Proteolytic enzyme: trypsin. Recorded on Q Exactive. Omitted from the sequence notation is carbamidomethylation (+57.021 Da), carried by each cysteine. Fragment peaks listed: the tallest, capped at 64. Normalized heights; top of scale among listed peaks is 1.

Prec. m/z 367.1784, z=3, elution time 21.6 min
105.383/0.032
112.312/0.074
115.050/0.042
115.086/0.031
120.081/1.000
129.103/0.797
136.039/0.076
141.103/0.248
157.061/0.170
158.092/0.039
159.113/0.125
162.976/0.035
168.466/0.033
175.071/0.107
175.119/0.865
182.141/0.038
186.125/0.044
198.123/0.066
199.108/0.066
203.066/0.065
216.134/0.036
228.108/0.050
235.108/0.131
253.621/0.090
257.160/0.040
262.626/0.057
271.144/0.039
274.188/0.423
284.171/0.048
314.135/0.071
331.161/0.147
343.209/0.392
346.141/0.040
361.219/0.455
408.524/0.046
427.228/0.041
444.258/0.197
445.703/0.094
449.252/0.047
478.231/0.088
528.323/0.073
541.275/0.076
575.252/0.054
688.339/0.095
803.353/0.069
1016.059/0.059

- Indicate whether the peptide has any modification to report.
  Yes. Modification(s): oxidation on M6.

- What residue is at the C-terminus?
  R, arginine.

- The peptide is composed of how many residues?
  It has 9 residues.

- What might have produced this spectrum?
  KSDFNM[Oxidation]SVR [0.99]

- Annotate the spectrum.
  120.08 [imm. F] | 158.09 [y1-NH3] | 175.07 [int. SD-CO] | 175.12 [y1] | 198.12 [b2-H2O] | 199.11 [b2-NH3] | 203.07 [int. SD] | 216.13 [b2] | 257.16 [y2-NH3] | 274.19 [y2] | 314.14 [b3-NH3] | 331.16 [b3] | 343.21 [y3-H2O] | 361.22 [y3] | 444.26 [y4-CH4SO] | 478.23 [b4] | 575.25 [b5-NH3]

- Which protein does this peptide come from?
  Uncharacterized protein (TPE_0042, S5ZR86, Treponema pedis), residues 14 to 22.

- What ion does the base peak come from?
  The peak at m/z 120.081 is the ion imm. F, which here means the immonium ion of phenylalanine.

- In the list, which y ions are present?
  y1, y2 and y3.

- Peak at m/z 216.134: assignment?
  m/z 216.134: b2, the first 2 residues (KS), charge 1+.